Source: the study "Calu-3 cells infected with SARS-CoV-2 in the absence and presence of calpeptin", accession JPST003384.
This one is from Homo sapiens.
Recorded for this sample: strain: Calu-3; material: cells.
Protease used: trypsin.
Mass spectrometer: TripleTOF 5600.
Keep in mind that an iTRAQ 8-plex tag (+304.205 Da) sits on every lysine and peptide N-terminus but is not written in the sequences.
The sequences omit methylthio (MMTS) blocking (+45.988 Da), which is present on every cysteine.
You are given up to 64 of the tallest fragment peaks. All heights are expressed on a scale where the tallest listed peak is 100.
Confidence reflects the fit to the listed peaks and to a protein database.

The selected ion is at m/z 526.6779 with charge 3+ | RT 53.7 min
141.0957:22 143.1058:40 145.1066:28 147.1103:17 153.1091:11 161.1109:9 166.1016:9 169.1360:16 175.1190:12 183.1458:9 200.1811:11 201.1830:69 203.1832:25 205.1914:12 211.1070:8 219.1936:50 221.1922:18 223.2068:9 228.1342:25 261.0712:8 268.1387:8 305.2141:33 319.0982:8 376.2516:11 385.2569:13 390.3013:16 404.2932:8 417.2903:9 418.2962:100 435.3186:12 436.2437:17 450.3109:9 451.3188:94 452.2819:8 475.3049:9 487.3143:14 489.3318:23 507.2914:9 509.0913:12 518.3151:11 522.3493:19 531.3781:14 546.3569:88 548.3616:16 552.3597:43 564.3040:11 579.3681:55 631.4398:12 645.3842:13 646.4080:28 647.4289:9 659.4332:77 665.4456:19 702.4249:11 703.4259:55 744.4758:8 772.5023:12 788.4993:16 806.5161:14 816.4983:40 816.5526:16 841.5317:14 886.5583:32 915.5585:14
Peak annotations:
451.3188 → y1 +K
522.3493 → y2 +A
579.3681 → y3 +G
806.5161 → y5 +NL
418.2962 → b1 +L
546.3569 → b2 +Q
659.4332 → b3 +I
886.5583 → b5 +LN
390.3013 → a1
631.4398 → a3
ID: LQILNLGAK
Probability correct: 0.99
Elemental formula: C58[13C]14H128N18[15N]2O18
Precursor error: -0.5 ppm
Matched intensity: 34%
Backbone bonds with an ion: 8 of 8
From protein: AP-3 complex subunit beta-1 (AP3B1, O00203)
Residues: 534-542
Measured neutral mass: 1577.012 Da
Residues the ladder does not order: none